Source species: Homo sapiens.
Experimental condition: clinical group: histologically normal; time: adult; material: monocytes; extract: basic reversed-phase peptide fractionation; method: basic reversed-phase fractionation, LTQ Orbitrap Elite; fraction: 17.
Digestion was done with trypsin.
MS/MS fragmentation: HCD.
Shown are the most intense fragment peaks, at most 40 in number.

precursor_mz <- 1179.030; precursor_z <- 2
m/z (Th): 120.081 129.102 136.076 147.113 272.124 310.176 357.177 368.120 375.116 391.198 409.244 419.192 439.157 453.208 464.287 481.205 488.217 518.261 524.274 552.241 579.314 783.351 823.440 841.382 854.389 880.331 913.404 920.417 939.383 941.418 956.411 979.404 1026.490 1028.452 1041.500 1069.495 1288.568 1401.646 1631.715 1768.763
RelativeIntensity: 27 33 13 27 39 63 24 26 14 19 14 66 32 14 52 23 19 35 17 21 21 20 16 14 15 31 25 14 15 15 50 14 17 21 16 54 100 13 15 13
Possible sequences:
1. [Carbamyl]-IDFVAHDDIPYSSAGSDDVYK - firm
Mods: carbamylation on the N-terminus | Theoretical neutral mass: 2356.0495 Da | Matched intensity: 72% | Neutral mass: 2356.045 Da | Stretches of unproven order: I1-D2, H6-D7, P10-Y11, G15-D17
Interpreted peaks:
120.081 F immonium
129.102 a1
136.076 Y immonium
147.113 y1
272.124 b2
310.176 y2
368.120 int HDD
375.116 int GSDD
391.198 a3
409.244 y3
419.192 b3
439.157 int AHDD
481.205 int HDDI
518.261 b4
524.274 y4
783.351 y7
841.382 b7
854.389 y8
941.418 y9
956.411 b8
1028.452 y10
1041.500 a9
1069.495 b9
1288.568 y12
1401.646 y13
1768.763 y16